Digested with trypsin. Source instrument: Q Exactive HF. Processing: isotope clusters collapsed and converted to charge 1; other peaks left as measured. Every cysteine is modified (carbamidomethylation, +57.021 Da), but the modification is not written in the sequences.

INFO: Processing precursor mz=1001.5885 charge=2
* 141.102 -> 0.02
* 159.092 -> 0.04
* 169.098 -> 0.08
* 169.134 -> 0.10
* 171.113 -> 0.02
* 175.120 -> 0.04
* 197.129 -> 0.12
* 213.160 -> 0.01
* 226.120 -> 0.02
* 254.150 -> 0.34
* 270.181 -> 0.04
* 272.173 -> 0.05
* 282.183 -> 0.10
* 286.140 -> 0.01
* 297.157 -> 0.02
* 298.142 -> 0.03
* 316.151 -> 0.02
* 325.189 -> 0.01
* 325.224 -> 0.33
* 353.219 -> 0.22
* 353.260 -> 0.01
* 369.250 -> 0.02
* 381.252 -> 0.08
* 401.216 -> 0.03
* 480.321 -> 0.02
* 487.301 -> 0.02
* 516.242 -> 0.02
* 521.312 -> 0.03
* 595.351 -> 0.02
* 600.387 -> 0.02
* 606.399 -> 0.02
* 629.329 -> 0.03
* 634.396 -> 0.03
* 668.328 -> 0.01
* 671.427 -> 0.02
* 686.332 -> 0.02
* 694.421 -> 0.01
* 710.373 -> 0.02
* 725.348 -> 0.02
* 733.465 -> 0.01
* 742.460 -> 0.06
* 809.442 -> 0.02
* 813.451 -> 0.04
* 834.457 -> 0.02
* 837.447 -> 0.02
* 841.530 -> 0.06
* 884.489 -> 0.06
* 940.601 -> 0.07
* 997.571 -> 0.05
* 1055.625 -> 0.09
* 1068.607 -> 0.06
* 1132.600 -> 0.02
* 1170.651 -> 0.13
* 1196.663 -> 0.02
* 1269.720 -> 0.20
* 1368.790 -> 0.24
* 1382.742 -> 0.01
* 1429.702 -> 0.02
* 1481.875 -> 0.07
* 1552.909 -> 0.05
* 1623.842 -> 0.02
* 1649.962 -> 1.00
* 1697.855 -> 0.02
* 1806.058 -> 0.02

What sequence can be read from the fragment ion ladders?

The precursor ion (m/z 1001.5885, charge 2+) has a neutral mass of 2001.162 Da.

y series, read from the C-terminus, beginning at water plus a proton (19.018):
y1 175.120: +156.102 = R
y 487.301: +312.181 = an unassigned stretch
y 600.387: +113.086 = L/I
y 671.427: +71.040 = A
y 742.460: +71.033 = A
y 841.530: +99.070 = V
y 940.601: +99.071 = V
y 1055.625: +115.024 = D
y 1170.651: +115.026 = D
y 1269.720: +99.069 = V
y 1368.790: +99.070 = V
y 1481.875: +113.085 = L/I
y 1552.909: +71.034 = A
y 1649.962: +97.053 = P
y 1806.058: +156.096 = a gap, perhaps R, or G + V
Last y ion to whole peptide (MH+): 196.11 = a gap, perhaps P + V

b series from the N-terminal end, starting value H+ (1.007):
b2 197.129: +196.122 = a gap, perhaps P + V
b3 254.150: +57.021 = G
b4 353.219: +99.069 = V
b6 521.312: +168.093 = a gap, perhaps A + P
b7 634.396: +113.084 = L/I
b8 733.465: +99.069 = V

Reading, N- to C-terminus: <gap 196.122>GVPALVVDDVVAAL<gap 312.181>R (unresolved stretches are given as masses). L stands for leucine or isoleucine, which have the same mass.

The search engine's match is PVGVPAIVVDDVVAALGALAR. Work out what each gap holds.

PV weighs 196.121, for the gap of 196.122.
GALA weighs 312.180, for the gap of 312.181.
Its calculated mass is 2001.162 Da, and the precursor gives 2001.162.

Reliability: high
Labelled peaks:
y1+: 175.12
y5+: 487.30
y6+: 600.39
y7+: 671.43
y8+: 742.46
y9+: 841.53
y10+: 940.60
y11+: 1055.63
y12+: 1170.65
y13+: 1269.72
y14+: 1368.79
y15+: 1481.88
y16+: 1552.91
y17+: 1649.96
y19+: 1806.06
b2+: 197.13
b3+: 254.15
b4+: 353.22
b6+: 521.31
b7+: 634.40
b8+: 733.47
a2+: 169.13
a4+: 325.22
a7+: 606.40
internal PA-CO: 141.10
internal PA: 169.10
internal VA: 171.11
internal IV: 213.16
internal VVA: 270.18
internal PAI: 282.18
internal GVPA: 325.19
internal VPAI: 381.25
internal PAIVV: 480.32
internal PAIVVD: 595.35